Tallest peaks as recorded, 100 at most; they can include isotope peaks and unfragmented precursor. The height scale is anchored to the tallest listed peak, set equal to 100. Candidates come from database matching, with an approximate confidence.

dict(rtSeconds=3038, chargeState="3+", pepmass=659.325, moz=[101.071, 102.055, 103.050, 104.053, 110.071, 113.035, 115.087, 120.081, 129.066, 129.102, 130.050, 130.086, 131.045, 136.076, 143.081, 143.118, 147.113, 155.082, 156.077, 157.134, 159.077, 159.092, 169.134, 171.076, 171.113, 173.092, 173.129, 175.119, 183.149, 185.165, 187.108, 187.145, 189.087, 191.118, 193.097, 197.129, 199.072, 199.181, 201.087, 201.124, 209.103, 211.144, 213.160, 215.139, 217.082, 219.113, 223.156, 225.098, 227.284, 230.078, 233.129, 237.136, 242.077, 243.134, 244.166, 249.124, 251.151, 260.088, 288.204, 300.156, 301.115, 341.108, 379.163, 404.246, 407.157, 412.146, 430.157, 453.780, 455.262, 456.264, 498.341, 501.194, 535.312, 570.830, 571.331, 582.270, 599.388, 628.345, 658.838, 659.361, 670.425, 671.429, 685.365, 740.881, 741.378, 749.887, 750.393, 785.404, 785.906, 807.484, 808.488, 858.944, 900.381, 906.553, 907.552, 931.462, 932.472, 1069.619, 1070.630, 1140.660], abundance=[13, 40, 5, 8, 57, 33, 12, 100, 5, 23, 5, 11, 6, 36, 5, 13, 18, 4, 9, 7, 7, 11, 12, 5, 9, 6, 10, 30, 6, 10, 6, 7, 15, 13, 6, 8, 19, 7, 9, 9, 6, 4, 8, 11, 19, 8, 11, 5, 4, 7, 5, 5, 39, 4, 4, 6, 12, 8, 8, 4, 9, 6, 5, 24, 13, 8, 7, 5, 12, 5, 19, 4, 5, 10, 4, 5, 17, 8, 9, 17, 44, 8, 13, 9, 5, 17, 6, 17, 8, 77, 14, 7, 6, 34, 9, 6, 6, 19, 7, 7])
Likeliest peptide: (carb)-SEFAENDAYVHATPLIR, probability 90%
Calculated mass: 1974.9436 Da
Intensity explained: 63%
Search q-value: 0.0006
Measured neutral mass: 1974.953 Da
Order taken from the database: P14-L15
Fragment ions: y1+ = 175.119; y2+ = 288.204; y4+ = 498.341; y5+ = 599.388; y6+ = 670.425; y7+ = 807.484; y7++ = 404.246; y8+ = 906.553; y8++ = 453.780; y9+ = 1069.619; y9++ = 535.312; y10+ = 1140.660; y10++ = 570.830; y11++ = 628.345; y12++ = 685.365; y13++ = 749.887; y14++ = 785.404; y15++ = 858.944; b1+ = 131.045; b2+ = 260.088; b3+ = 407.157; y13-H2O++ = 740.881; b2-H2O+ = 242.077; a1+ = 103.050; a3+ = 379.163; internal-AT-H2O = 155.082; internal-AT = 173.092; internal-PL-CO = 183.149; internal-FA-CO = 191.118; internal-AE = 201.087; internal-HA = 209.103; internal-PL = 211.144; internal-FA = 219.113; internal-ND = 230.078; internal-VH = 237.136; internal-NDA = 301.115; internal-AEND = 430.157; immonium E = 102.055; immonium H = 110.071; immonium F = 120.081; immonium Y = 136.076; y10++ isotope = 571.331; y6+ isotope = 671.429; y13-H2O++ isotope = 741.378; y13++ isotope = 750.393; y14++ isotope = 785.906; y7+ isotope = 808.488; y8+ isotope = 907.552; y9+ isotope = 1070.630

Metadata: Digested with trypsin. Ion dissociation was performed by HCD.